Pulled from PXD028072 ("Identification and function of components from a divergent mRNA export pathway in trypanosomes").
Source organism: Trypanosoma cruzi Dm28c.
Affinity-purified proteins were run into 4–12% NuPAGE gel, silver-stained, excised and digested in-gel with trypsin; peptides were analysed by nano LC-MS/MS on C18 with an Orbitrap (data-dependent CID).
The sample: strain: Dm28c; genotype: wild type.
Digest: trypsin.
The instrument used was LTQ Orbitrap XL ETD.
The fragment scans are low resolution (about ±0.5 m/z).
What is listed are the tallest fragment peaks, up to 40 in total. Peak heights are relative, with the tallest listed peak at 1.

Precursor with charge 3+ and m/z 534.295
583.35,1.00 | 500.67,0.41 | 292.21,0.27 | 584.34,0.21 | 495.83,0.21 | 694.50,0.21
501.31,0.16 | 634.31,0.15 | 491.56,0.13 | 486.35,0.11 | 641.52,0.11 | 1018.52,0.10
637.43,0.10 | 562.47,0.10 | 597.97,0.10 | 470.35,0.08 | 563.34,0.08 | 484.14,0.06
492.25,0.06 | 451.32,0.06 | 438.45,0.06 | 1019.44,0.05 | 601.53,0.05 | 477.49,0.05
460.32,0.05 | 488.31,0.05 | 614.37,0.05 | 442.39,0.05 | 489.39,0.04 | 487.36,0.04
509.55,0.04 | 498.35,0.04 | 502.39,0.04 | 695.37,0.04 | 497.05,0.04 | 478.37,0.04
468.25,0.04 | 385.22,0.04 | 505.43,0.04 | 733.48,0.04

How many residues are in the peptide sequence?
Residues: 15.

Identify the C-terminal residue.
Arginine, i.e. R.

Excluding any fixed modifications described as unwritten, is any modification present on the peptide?
No reportable modification.

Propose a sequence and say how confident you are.
1) TKFDAAPSTVPLTPR	99%

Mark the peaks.
| m/z | ion |
|---|---|
| 292.21 | y(5)++ |
| 451.32 | b(9)-H2O++ |
| 460.32 | b(9)++ |
| 468.25 | y(4)-H2O+ |
| 486.35 | y(4)+ |
| 487.36 | y(4)+ isotope |
| 492.25 | b(4)+ |
| 500.67 | y(14)+++ or b(10)-H2O++ |
| 583.35 | y(5)+ |
| 584.34 | y(5)+ isotope |
| 634.31 | b(6)+ |
| 1018.52 | b(10)+ |
| 1019.44 | b(10)+ isotope |